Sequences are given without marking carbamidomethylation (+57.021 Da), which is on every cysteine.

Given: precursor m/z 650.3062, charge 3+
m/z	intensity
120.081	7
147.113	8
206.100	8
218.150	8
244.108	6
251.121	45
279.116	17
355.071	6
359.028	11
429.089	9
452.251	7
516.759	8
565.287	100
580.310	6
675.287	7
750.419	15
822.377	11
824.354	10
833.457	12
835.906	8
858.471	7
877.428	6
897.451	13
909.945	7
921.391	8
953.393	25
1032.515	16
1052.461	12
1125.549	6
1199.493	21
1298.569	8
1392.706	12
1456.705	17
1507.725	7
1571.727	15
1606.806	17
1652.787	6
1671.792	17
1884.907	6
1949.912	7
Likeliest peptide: MFVDHGHEVM(ox)VAQSFAK, 99%
PTMs: oxidation on M10; Matched intensity: 54%; Cleavages seen: 12 of 16; Protein: Aspartate aminotransferase (LOC113493187, A0A7E5VEX4); Residues: 262-278; Measured neutral mass: 1947.897 Da; Residues the ladder does not order: M1-F2, H5-H7, S14-F15
Peak assignments: [(120.08, "F immonium"), (147.11, "y1"), (218.15, "y2"), (251.12, "a2"), (279.12, "b2"), (452.25, "y4"), (580.31, "y5"), (750.42, "y7"), (824.35, "b7"), (833.46, "y8-CH4SO"), (835.91, "y15²⁺"), (897.45, "y8"), (953.39, "b8"), (1052.46, "b9"), (1199.49, "b10"), (1298.57, "b11"), (1392.71, "y13-CH4SO"), (1456.71, "y13"), (1507.73, "y14-CH4SO"), (1571.73, "y14"), (1606.81, "y15-CH4SO"), (1652.79, "y15-H2O")]

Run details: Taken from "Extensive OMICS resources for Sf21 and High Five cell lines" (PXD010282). The study's record names Spodoptera frugiperda and Trichoplusia ni. The peptides come from proteins digested with trypsin. Processing: isotope clusters collapsed and converted to charge 1; other peaks left as measured.